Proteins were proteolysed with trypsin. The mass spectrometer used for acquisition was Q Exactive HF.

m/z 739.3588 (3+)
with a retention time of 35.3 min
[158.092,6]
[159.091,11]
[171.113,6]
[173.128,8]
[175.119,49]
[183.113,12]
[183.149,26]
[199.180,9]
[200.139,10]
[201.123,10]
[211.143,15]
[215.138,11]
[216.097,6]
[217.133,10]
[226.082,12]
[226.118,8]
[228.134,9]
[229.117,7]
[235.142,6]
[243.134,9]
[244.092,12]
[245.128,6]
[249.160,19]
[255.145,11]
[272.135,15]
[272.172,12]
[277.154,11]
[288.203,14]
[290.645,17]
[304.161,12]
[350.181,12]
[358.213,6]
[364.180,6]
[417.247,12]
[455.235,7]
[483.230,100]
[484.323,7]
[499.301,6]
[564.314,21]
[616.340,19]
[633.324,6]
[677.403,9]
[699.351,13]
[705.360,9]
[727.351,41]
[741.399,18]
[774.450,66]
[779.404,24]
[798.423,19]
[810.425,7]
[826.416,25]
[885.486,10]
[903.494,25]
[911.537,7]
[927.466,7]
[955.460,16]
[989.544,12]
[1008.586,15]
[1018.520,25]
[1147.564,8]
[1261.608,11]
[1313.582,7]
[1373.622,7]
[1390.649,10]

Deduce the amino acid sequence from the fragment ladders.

For precursor m/z 739.3588 and charge 3+: neutral mass 2215.055 Da.

y ions: C-terminus first, starting mass water plus a proton (19.018):
y1 175.119: +156.101 = R
y2 304.161: +129.042 = E
y3 417.247: +113.086 = L/I
y4 564.314: +147.067 = F
y5 677.403: +113.089 = L/I
y6 774.450: +97.047 = P
y7 903.494: +129.044 = E
y8 1018.520: +115.026 = D
y9 1147.564: +129.044 = E
y10 1261.608: +114.044 = N
y11 1390.649: +129.041 = E
Remaining mass between the last y ion and MH+: 825.41 = an unassigned stretch

b ladder, starting at 1.007 for a proton, read from the N-terminus:
b2 272.135: +271.128 = a mass that would fit D + R
b4 483.230: +211.095 = a mass that would fit N + P
b6 727.351: +244.121 = a mass that would fit F + P, or L/I + M
b7 826.416: +99.065 = V
b8 955.460: +129.044 = E
b? 1313.582: +358.122 = an unassigned stretch

Partial sequence: (271.128 Da)(211.095 Da)(244.121 Da)VENEDEPLFLER. L = Leu or Ile.

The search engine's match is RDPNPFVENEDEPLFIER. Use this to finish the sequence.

271.128: RD, 271.128 by calculation
211.095: PN, 211.096 by calculation
244.121: PF, 244.121 by calculation
Its calculated mass is 2215.055 Da, and the precursor gives 2215.055.

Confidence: high, 99%
What each peak is: y1+ +R = 175.12, y2+ +E = 304.16, y3+ +I = 417.25, y4+ +F = 564.31, y5+ +L = 677.40, y6+ +P = 774.45, y7+ +E = 903.49, y8+ +D = 1018.52, y9+ +E = 1147.56, y10+ +N = 1261.61, y11+ +E = 1390.65, b2+ +RD = 272.14, b4+ +PN = 483.23, b5++ +P = 290.65, b6+ +F = 727.35, b6++ = 364.18, b7+ +V = 826.42, b8+ +E = 955.46, b11+ +NED = 1313.58, y1-NH3+ = 158.09, y7-H2O+ = 885.49, y11-NH3+ = 1373.62, a4+ = 455.24, a7+ = 798.42, a8+ = 927.47, internal PL-CO = 183.15, internal VE-CO = 201.12, internal PL = 211.14, internal IE-CO = 215.14, internal EN-CO = 216.10, internal PF-CO = 217.13, internal EN-H2O = 226.08, internal VE = 229.12, internal IE = 243.13, internal EN = 244.09, internal PF = 245.13, internal PLF = 358.21